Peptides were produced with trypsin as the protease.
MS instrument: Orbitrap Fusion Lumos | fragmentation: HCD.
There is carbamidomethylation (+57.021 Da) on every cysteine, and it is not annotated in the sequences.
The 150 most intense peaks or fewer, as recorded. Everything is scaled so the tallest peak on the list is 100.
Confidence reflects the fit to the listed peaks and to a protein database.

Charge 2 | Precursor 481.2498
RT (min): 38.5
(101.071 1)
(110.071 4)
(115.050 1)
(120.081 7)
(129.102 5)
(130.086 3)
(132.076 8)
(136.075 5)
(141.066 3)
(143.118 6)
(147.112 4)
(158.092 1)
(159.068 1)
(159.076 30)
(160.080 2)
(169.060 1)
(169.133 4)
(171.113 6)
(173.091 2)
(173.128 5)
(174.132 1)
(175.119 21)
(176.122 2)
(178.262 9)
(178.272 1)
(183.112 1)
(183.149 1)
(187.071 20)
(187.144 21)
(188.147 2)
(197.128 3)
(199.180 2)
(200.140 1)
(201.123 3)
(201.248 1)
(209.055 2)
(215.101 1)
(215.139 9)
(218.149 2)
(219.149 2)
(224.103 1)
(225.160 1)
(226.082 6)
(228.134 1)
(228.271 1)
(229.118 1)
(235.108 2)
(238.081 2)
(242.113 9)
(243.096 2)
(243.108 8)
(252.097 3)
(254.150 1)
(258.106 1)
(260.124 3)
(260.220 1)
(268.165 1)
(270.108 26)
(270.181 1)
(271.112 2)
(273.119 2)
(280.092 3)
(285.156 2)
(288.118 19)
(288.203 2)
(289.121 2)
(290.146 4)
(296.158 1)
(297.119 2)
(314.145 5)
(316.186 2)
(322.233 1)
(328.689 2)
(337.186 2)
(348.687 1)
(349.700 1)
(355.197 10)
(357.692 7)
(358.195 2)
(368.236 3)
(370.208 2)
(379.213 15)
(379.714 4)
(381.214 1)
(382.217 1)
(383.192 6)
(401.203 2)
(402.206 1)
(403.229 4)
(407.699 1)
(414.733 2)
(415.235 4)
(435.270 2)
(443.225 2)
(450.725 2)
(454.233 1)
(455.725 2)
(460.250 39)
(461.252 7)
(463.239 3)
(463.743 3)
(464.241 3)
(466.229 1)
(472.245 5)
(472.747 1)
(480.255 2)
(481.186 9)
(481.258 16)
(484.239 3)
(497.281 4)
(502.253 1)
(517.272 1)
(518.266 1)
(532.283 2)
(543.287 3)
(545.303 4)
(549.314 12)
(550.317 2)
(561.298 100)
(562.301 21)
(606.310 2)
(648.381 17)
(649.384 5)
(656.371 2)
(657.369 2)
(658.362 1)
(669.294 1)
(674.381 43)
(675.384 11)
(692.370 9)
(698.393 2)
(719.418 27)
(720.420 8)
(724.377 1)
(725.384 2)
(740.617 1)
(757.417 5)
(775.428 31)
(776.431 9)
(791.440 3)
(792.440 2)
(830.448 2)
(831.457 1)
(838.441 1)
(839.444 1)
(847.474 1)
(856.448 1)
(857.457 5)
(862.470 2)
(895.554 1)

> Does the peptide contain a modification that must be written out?
No.

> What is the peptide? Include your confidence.
DATLTGLDR, probability 0.99

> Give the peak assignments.
143.118: internal GL-CO
158.092: y1-NH3
159.076: a2
160.080: a2 M+1
169.060: b2-H2O
171.113: internal GL
173.091: internal AT
175.119: y1
176.122: y1 M+1
187.071: b2
187.144: internal TL-CO
188.147: internal TL-CO M+1
197.128: internal TL-H2O
201.123: internal LD-CO
215.139: internal TL
229.118: internal LD
260.124: a3
270.108: b3-H2O
271.112: b3-H2O M+1
273.119: y2-NH3
288.118: b3
289.121: b3 M+1
290.146: y2
316.186: internal TLT
328.689: y6-H2O++
379.213: y7-H2O++
379.714: y7-H2O++ M+1
383.192: b4-H2O
401.203: b4
402.206: b4 M+1
403.229: y3
414.733: y8-H2O++
443.225: y4-NH3
460.250: y4
461.252: y4 M+1
472.245: prec-H2O++
472.747: prec-H2O++ M+1
484.239: b5-H2O
502.253: b5
543.287: y5-H2O
561.298: y5
562.301: y5 M+1
656.371: y6-H2O
657.369: y6-H2O M+1
674.381: y6
675.384: y6 M+1
757.417: y7-H2O
775.428: y7
776.431: y7 M+1

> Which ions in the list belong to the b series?
b2, b3, b4 and b5.